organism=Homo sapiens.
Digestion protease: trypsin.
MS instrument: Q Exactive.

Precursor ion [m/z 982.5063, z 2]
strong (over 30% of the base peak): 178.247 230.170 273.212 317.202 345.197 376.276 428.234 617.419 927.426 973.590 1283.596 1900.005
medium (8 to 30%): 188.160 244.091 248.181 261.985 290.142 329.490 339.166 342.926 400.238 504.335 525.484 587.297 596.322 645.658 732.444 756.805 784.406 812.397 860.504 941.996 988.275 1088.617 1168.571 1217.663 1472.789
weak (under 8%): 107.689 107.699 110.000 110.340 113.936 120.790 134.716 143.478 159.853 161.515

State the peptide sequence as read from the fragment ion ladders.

The precursor ion at m/z 982.5063 carries charge 2+, so its neutral mass is 1962.998 Da.

y fragments, read from the C-terminus, starting with one water and one proton (19.018):
y1 376.276: +357.258 = K(+229.16)
y2 504.335: +128.059 = Q
y3 617.419: +113.084 = L/I
y4 732.444: +115.025 = D
y5 860.504: +128.060 = Q
y6 973.590: +113.086 = L/I
y7 1088.617: +115.027 = D
y8 1217.663: +129.046 = E
y(n) 1472.789: +255.126 = a gap (residues unknown)
From the final y ion to the whole peptide (MH+): 491.22 = a gap consistent with D + M(+15.99), after taking off the terminal +229.16

These singly charged ions give only part of the sequence: [491.22][255.126]EDLQDLQK(tmt). Read L as L or I.

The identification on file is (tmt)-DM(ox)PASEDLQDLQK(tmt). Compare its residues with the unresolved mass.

(tmt)-DM(ox) accounts for the 491.22 gap (calc. 491.225).
PAS accounts for the 255.126 gap (calc. 255.122).
The peptide's calculated mass is 1962.997 Da.

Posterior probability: 0.99
Labelled peaks: cleaved tag (230.170), a1 (317.202), b1 (345.197), y1 (376.276), b2-CH4SO (428.234), y2 (504.335), b4-CH4SO (596.322), y3 (617.419), y4 (732.444), b6-CH4SO (812.397), y5 (860.504), b7-CH4SO (927.426), y6 (973.590), y7 (1088.617), b9-CH4SO (1168.571), y8 (1217.663), b10-CH4SO (1283.596), y11 (1472.789)